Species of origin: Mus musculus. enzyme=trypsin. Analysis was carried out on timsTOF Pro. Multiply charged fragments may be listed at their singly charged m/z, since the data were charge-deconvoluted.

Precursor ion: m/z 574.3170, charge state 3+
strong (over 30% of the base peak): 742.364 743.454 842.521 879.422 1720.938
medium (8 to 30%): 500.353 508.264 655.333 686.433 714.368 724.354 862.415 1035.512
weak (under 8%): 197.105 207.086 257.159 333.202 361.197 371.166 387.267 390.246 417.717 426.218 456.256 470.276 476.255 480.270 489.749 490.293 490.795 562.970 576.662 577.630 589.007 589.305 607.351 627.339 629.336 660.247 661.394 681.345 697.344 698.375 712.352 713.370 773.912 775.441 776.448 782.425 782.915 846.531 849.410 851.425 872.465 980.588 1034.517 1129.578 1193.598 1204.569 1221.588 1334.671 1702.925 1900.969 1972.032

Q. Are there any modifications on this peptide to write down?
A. The answer is no.

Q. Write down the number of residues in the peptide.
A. It contains 14 residues.

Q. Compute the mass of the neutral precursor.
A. First m/z − 1.00728, then × 3: 1719.929 Da.

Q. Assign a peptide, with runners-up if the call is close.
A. RGFFFSHVGWLLVR
How sure: 99%
Competing matches: -

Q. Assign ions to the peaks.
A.
b2-NH3+	197.105
y2-NH3+	257.159
a3+	333.202
b3+	361.197
y3+	387.267
int. VGWL	456.256
int. GWLL	470.276
a4+	480.270
b8++	489.749
y8++	490.293
y4+	500.353
b4+	508.264
a5+	627.339
b5+	655.333
y5+	686.433
a6+	714.368
b6-H2O+	724.354
b6+	742.364
y6+	743.454
b13++	773.912
y13++	782.915
y7+	842.521
a7+	851.425
b7+	879.422
b9+	1035.512
a10+	1193.598
b10-NH3+	1204.569
b10+	1221.588
b11+	1334.671
precursor+	1720.938

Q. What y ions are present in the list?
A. y3, y4, y5, y6, y7, y8 and y13.

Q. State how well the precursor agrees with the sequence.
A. -4.1 ppm, based on a calculated m/z of 574.3193.

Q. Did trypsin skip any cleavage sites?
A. Cleavage did not occur after R1; the total is 1.